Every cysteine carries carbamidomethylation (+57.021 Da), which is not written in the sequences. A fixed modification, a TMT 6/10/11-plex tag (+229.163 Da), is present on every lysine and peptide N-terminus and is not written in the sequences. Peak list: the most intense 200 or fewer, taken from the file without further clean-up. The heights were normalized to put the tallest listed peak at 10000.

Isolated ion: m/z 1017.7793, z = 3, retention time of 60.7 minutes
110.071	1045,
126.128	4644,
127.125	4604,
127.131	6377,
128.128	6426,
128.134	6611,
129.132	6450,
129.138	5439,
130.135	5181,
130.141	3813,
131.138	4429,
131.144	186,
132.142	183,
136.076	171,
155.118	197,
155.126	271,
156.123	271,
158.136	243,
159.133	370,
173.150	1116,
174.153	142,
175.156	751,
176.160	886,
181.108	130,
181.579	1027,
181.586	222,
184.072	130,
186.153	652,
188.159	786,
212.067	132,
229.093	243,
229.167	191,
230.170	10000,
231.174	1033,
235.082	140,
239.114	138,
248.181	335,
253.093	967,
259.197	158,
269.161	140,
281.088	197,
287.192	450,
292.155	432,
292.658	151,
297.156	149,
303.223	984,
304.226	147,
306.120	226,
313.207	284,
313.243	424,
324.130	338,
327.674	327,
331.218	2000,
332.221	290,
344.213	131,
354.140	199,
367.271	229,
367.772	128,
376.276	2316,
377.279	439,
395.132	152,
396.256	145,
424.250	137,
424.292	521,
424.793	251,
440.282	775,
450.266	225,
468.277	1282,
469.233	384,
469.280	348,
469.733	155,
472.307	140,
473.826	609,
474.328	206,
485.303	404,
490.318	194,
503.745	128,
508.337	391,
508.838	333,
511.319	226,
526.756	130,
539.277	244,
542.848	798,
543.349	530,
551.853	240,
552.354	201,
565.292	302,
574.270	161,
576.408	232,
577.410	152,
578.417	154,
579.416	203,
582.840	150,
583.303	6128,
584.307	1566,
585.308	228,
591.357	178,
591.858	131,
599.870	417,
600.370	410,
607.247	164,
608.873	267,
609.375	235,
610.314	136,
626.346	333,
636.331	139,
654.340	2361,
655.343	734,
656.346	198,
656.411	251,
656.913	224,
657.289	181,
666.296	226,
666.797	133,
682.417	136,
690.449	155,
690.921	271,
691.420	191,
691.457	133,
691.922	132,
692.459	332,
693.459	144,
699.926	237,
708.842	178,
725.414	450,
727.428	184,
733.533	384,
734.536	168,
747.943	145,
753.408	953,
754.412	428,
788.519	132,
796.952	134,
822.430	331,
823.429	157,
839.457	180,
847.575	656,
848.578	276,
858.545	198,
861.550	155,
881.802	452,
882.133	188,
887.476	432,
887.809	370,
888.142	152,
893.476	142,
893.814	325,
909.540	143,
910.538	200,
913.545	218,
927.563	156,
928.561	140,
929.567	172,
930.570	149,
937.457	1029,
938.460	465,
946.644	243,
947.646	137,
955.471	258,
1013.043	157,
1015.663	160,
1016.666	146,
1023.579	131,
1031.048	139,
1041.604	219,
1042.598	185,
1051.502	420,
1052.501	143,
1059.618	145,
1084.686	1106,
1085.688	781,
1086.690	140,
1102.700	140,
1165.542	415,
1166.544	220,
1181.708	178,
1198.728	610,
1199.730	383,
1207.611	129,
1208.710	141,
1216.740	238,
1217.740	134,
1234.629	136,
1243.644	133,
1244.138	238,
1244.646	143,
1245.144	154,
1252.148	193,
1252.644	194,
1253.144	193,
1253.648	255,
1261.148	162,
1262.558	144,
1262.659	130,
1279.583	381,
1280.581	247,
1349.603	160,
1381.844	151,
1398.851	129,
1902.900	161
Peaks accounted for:
ion	m/z
whole tag	230.170
reporter	128.134
reporter	129.132
reporter	128.128
reporter	127.131
b3	583.303
reporter	129.138
reporter	130.135
reporter	126.128
reporter	127.125
reporter	131.138
reporter	130.141
b4	654.340
y1	376.276
b1	331.218
b3 M+1	584.307
b2	468.277
immonium H	110.071
whole tag M+1	231.174
b7-98	937.457
a1	303.223
HD internal	253.093
b5	753.408
a2	440.282
b4 M+1	655.343
y3	847.575
y4(2+)	473.826
y3(2+)	424.292
b7-98 M+1	938.460
a5	725.414
y1 M+1	377.279
b3(2+)	292.155
b5 M+1	754.412
b8-98	1051.502
b9-98	1165.542
y5-98(2+)	508.337
b7-98(2+)	469.233
y2	733.533
b10-98	1279.583
b2 M+1	469.280
HDA internal	324.130
a4	626.346
y5-98(2+) M+1	508.838
b6-98	822.430
b4(2+)	327.674
b3-18	565.292
b1 M+1	332.221
y3 M+1	848.578
y3(2+) M+1	424.793
b10-98 M+1	1280.581
NN internal	229.093
y4	946.644
y2(2+)	367.271
b3 M+2	585.308
b2-18	450.266
b9-98 M+1	1166.544
y4(2+) M+1	474.328
b4 M+2	656.346
S[+79.9663]I internal	281.088
reporter	131.144
reporter M+1	132.142
y2 M+1	734.536
y5-98	1015.663
b6-98 M+1	823.429
b7-98(2+) M+1	469.733
NS[+79.9663]I internal	395.132
b3(2+) M+1	292.658
a1 M+1	304.226
y5-98 M+1	1016.666
b8-98 M+1	1052.501
NK internal	472.307
b4-18	636.331
y4 M+1	947.646
y2(2+) M+1	367.772
Putative peptide: THDAVS[+79.9663]DNNNS[+79.9663]INS[+79.9663]S[+79.9663]VNKK [0.95]
Mods: phosphorylation on S6, phosphorylation on S11, phosphorylation on S14 and phosphorylation on S15
Chemical formula: C105[13C]12H198N31[15N]3O52P4
Precursor error: +0.1 ppm
Share of listed intensity explained: 76%
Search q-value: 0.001
Species: Plasmodium falciparum
Neutral mass: 3050.316 Da

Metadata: The sample is from Plasmodium falciparum 3D7. Saponin-lysed schizont pellets, urea lysis, LysC/trypsin digestion, TMT10plex labelling and pooling, SMOAC (TiO2 then Fe-NTA) phosphopeptide enrichment, basic reversed-phase fractionation; Orbitrap Eclipse with HCD MS2 or SPS-MS3 acquisition. Sample conditions: strain: 3D7 DiCre PP7-HA:loxP; material: schizonts (saponin-lysed parasite pellet); medium: RPMI 1640 with Albumax II in human erythrocytes; extract: SMOAC phosphopeptide enrichment, basic reversed-phase fractionation; tmt channels: vehicle (DMSO) vs rapamycin-induced PP7 disruption, 5 each; fraction: fraction 4. Enzyme: trypsin. Instrument: Orbitrap Eclipse; fragmentation: HCD.